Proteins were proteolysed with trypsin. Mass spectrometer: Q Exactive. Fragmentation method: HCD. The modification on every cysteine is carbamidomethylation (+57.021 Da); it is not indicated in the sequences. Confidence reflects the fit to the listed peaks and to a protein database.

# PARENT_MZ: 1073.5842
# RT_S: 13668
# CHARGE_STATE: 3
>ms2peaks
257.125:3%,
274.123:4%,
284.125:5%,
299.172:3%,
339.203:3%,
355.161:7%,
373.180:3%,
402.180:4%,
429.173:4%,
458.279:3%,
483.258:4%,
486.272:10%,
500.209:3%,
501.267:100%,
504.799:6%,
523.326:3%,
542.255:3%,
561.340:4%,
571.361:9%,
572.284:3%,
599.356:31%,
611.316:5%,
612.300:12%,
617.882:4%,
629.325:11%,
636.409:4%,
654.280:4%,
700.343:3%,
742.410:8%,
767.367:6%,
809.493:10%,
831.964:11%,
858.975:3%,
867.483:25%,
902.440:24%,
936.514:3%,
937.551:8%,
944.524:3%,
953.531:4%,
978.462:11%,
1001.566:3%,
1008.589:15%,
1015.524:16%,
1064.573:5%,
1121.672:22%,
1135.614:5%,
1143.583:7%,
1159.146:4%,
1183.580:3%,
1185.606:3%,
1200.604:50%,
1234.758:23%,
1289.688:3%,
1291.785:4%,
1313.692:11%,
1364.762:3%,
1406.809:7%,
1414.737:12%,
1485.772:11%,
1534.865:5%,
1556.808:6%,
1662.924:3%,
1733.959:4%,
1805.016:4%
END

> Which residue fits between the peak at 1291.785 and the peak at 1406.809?
Spacing 115.024 -> aspartate (D), residue mass 115.027.

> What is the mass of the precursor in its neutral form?
3217.731 Da, found by subtracting 1.00728 from the m/z and multiplying the difference by 3.

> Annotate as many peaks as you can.
y5 = 501.267, y6 = 629.325, y7 = 742.410, y8 = 902.440, y9 = 1015.524, y10 = 1143.583, y11 = 1200.604, y12 = 1313.692, y13 = 1414.737, y14 = 1485.772, y15 = 1556.808, b5 = 486.272, b6 = 599.356, b8 = 809.493, b9 = 937.551, b10 = 1008.589, b11 = 1121.672, b12 = 1234.758, b13 = 1291.785, b14 = 1406.809, b15 = 1534.865, b16 = 1662.924, b17 = 1733.959, y5-H2O = 483.258, y6-H2O = 611.316, y6-NH3 = 612.300, y11-NH3 = 1183.580, a5 = 458.279, a6 = 571.361, int. QQ = 257.125, int. LC = 274.123, int. PGE = 284.125, int. LGQ = 299.172, int. PIQ = 339.203, int. PGEA = 355.161, int. QLC = 402.180, int. GDQQ = 429.173, int. PIQAL = 523.326, int. PIQALL = 636.409

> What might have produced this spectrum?
LPFAGLPIQALLGDQQAATLGQLCLQPGEAK
Match probability: 90%
Other possibilities: PLFAGLPIQALLGDQQAATLGQLCLQPGEAK (10%)

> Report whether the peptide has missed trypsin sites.
No, none.

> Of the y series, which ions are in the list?
y5, y6, y7, y8, y9, y10, y11, y12, y13, y14 and y15.

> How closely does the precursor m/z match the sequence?
The calculated m/z equals 1073.5796; accordingly, the error equals +4.3 ppm.